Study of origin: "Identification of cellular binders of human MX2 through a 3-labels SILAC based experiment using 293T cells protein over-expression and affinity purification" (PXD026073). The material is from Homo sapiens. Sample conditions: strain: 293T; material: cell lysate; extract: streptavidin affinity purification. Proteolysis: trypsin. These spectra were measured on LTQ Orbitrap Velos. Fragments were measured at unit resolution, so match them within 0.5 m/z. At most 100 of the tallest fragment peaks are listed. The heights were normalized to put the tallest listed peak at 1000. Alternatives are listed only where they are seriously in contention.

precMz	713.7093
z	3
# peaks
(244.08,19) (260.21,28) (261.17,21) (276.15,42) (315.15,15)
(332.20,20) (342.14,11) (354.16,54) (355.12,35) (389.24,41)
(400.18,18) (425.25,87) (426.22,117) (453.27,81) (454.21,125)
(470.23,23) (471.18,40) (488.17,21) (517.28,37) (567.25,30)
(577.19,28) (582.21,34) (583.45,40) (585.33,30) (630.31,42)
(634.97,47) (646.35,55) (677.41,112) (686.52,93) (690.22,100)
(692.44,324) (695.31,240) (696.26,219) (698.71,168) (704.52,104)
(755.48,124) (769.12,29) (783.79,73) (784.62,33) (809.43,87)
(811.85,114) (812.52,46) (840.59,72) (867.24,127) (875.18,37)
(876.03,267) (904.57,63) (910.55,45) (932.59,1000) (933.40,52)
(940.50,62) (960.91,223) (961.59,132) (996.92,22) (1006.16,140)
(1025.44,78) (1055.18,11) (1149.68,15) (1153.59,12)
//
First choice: [+57.0215]-AM[+15.9949]LQLLQDKDTYSWLLK
Probability correct: 85%
Other possibilities: something unlisted [15%]
Modifications: carbamidomethylation on the N-terminus and oxidation on M2; Calculated mass: 2138.1082 Da; Precursor mass error: -1.0 ppm; Cleavages seen: 13 of 16; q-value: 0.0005; Source protein: Interferon-induced GTP-binding protein Mx1 (MX1, P20591); Position in protein: 615-631; Protein's organism: Homo sapiens; Residues whose order the peaks leave open: S13-L15, L16-K17
What each peak is: 260.21 = y2 +LK | 646.35 = y5 +SWL | 809.43 = y6 +Y | 910.55 = y7 +T | 1025.44 = y8 +D | 1153.59 = y9 +K | 634.97 = y10^2 +D | 698.71 = y11^2 +Q | 755.48 = y12^2 +L | 811.85 = y13^2 +L | 876.03 = y14^2 +Q | 932.59 = y15^2 +L | 1006.16 = y16^2 +M[+15.9949] | 276.15 = b2 +[+57.0215]-AM[+15.9949] | 389.24 = b3 +L | 517.28 = b4 +Q | 630.31 = b5 +L | 940.50 = b15^2 | 867.24 = y14-H2O^2